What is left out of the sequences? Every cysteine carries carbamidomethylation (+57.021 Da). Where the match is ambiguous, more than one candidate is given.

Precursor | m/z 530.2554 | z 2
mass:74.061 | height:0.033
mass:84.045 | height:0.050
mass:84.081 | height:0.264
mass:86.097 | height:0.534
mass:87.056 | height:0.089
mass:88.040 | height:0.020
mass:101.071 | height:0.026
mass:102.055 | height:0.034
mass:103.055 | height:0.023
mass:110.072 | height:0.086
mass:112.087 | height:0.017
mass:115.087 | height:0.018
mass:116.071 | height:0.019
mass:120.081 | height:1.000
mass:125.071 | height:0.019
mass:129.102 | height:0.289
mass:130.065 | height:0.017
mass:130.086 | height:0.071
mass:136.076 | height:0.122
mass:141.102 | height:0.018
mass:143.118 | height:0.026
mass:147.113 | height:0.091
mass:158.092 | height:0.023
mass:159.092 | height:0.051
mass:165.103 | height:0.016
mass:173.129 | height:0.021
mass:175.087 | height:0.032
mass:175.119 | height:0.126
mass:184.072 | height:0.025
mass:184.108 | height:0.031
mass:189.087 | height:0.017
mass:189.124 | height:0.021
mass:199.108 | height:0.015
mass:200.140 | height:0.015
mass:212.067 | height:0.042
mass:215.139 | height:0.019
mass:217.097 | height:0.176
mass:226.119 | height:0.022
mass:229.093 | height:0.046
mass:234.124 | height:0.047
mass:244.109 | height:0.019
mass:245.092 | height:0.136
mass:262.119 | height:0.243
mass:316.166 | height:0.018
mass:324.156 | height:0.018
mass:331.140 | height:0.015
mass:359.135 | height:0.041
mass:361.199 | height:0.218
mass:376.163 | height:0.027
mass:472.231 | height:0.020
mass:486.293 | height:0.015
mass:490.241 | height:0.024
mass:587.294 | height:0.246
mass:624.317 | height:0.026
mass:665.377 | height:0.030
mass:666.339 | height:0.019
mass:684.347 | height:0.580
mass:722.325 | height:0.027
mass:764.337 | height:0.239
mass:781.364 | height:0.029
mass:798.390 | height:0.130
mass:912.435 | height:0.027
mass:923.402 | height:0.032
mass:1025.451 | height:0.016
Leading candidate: FNNPPEWR
Match probability: 99%
Could also be: none close
Modifications: none
Formula: C49H66N14O13
Monoisotopic mass: 1058.4934 Da
Matched intensity: 56%
From protein: ABC transporter E family member 1, putative (PF3D7_1368200, Q8I6Z4)
Location: 148-155
Organism: Plasmodium falciparum
Order not shown by the fragments: none
Peak labels: 84.045 = imm. E-H2O; 87.056 = imm. N; 102.055 = imm. E; 112.087 = imm. R-NH3; 120.081 = imm. F; 158.092 = y1-NH3; 159.092 = imm. W; 175.119 = y1; 229.093 = int NN; 234.124 = a2; 244.109 = b2-H2O; 245.092 = b2-NH3; 262.119 = b2; 324.156 = int PPE; 359.135 = b3-NH3; 361.199 = y2; 376.163 = b3; 472.231 = y3-H2O; 490.241 = y3; 587.294 = y4; 666.339 = y5-H2O; 684.347 = y5; 781.364 = y6-NH3; 798.390 = y6; 912.435 = y7

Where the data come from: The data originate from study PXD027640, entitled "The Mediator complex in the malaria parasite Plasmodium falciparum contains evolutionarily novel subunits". The sample originates from Plasmodium falciparum 3D7. Conditions of this sample: strain: 3D7; genotype: PfMed31 HA-tagged; treatment: bait: PfMed31-HA. The enzyme used for digestion was trypsin. The instrument used was Q Exactive.